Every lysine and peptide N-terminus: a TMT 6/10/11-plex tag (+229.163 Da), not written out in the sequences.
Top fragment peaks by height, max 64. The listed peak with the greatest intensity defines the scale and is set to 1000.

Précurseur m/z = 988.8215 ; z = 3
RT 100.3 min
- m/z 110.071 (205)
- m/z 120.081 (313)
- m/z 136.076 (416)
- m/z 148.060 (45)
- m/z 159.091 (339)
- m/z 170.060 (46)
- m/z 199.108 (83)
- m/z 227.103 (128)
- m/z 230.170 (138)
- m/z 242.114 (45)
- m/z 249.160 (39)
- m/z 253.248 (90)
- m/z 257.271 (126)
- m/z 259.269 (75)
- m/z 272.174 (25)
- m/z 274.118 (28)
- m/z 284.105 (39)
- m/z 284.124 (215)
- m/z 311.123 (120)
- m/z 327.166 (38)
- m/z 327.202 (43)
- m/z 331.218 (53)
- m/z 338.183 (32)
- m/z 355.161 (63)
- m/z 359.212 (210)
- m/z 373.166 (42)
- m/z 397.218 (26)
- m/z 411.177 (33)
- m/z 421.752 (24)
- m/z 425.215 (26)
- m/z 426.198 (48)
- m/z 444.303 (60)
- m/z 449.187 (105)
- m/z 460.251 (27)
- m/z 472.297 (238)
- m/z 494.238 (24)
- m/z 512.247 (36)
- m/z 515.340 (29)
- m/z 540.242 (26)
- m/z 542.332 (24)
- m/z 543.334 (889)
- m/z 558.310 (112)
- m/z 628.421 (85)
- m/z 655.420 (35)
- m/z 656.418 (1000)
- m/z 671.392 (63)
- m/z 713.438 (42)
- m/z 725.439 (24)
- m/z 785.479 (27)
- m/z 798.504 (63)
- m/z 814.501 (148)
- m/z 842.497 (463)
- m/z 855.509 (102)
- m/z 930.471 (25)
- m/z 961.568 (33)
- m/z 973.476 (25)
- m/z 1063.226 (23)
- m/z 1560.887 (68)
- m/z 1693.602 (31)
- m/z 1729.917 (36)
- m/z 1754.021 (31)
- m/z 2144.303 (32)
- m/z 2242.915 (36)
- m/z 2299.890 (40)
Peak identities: 148.060 -> y1+ +E, 311.123 -> y2+ +Y, 359.212 -> b1+ +E, 472.297 -> b2+ +I, 543.334 -> b3+ +A, 656.418 -> b4+ +L, 842.497 -> b5+ +W, 331.218 -> a1+, 444.303 -> a2+, 515.340 -> a3+, 628.421 -> a4+, 814.501 -> a5+, 199.108 -> int(PE-CO), 227.103 -> int(PE), 274.118 -> int(SW), 284.124 -> int(PEG), 338.183 -> int(SLH), 355.161 -> int(PEGA), 411.177 -> int(HSW), 425.215 -> int(SSLH), 426.198 -> int(PEGAA), 540.242 -> int(PEGAAN), 110.071 -> H immonium, 120.081 -> F immonium, 136.076 -> Y immonium, 159.091 -> W immonium, 230.170 -> cleaved tag
Match: EIALWFPEGAANWESSLHSWIYE (0.90)
Modified residues: only the fixed ones
Theoretical neutral mass: 2963.4333 Da
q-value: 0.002
Protein's organism: Pisum sativum
Residues the ladder does not order: F6-I21

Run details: Origin (species): Lathyrus oleraceus subsp. oleraceus. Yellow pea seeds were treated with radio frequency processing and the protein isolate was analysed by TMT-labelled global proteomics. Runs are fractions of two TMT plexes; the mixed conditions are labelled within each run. Protease for the digest: trypsin. The peptides were measured on Q Exactive.